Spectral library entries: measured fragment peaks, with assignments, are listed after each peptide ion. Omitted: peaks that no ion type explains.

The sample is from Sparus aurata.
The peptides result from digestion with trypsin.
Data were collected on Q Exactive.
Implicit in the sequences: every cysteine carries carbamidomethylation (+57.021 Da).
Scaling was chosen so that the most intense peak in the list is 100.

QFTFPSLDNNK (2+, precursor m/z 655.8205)
101.071; 22% a1
120.080; 100% imm. F
129.102; 32% y1-H2O
130.086; 10% y1-NH3
147.112; 22% y1
157.096; 5% internal-PS-CO
173.128; 16% internal-SL-CO
183.112; 5% internal-SL-H2O
185.091; 7% internal-PS
201.122; 17% internal-SL
221.128; 10% internal-FT-CO
229.117; 4% internal-LD
231.112; 22% internal-FT-H2O
244.128; 9% y2-NH3
248.138; 23% a2
249.122; 5% internal-FT
258.123; 10% b2-H2O
259.106; 8% b2-NH3
261.155; 7% y2
276.133; 14% b2
332.159; 4% internal-FPS
359.170; 10% b3-H2O
360.153; 13% b3-NH3
375.197; 12% y3
377.180; 7% b3
394.198; 11% y7 2+
413.200; 8% internal-PSLD
490.223; 10% y4
506.236; 4% b4-H2O
603.305; 5% y5
646.813; 4% prec-H2O 2+
647.315; 6% prec-H2O 2+ iso1
672.326; 4% y6-H2O
690.337; 11% y6
769.380; 4% y7-H2O
770.362; 10% y7-NH3
787.390; 63% y7
804.396; 5% b7-NH3
934.456; 10% y8
1035.502; 10% y9
Confidence: 99%